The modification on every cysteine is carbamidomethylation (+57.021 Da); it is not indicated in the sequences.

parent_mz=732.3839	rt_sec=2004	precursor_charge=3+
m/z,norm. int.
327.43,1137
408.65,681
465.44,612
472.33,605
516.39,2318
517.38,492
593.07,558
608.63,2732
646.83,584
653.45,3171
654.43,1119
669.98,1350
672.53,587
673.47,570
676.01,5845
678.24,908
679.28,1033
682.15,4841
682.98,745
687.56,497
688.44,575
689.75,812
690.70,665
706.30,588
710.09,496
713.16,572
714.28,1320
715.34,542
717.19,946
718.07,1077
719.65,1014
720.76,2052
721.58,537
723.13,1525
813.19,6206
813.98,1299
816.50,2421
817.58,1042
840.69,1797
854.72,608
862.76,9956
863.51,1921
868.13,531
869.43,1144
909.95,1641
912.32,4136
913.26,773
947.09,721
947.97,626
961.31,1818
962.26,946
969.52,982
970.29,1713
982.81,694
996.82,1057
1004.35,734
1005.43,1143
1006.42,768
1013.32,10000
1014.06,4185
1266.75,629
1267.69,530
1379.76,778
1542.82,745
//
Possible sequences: no reliable match
Observed mass: 2194.130 Da

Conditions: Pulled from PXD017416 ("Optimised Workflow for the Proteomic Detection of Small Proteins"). The specimen is from Bacillus subtilis subsp. subtilis str. 168. Sample conditions: strain: 168 trp+; material: cells (intracellular proteins); extract: Lys-C digest; method: LTQ Orbitrap Elite, CID. The technique used to fragment the peptides was CID. Fragment tolerance: 0.5 m/z.